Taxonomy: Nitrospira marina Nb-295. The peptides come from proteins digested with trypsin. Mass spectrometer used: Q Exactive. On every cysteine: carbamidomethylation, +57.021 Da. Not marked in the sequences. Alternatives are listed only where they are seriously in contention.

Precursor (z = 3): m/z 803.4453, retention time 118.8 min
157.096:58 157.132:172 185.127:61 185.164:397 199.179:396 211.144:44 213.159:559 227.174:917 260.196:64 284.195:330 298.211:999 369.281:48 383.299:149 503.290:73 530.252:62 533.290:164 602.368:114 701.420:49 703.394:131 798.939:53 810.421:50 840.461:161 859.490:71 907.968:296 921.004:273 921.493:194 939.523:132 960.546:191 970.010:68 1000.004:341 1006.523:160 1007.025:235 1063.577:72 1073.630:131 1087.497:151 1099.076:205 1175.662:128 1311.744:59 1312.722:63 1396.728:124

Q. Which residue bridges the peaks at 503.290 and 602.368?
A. The two peaks differ by 99.078; this matches valine (V), residue mass 99.068.

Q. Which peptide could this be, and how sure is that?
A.
* VLAIGNPFGLDHTLTTGVVSALGR | 0.90

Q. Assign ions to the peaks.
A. 503.290 y5 | 602.368 y6 +V | 701.420 y7 +V | 859.490 y9 +TG | 960.546 y10 +T | 1073.630 y11 +L | 1311.744 y13 +HT | 798.939 y16++ +GLD | 921.004 y18++ +PF | 1006.523 y20++ +GN | 213.159 b2 +VL | 284.195 b3 +A | 185.164 a2 | 298.211 internal LAI | 1007.025 y20++ 13C

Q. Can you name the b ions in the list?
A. b2 and b3.

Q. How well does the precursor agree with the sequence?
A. We calculate m/z 803.4481, so the error is -3.4 ppm.

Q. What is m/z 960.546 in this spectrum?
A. The signal at m/z 960.546 is annotated y10: the last 10 residues (TTGVVSALGR), charge 1+.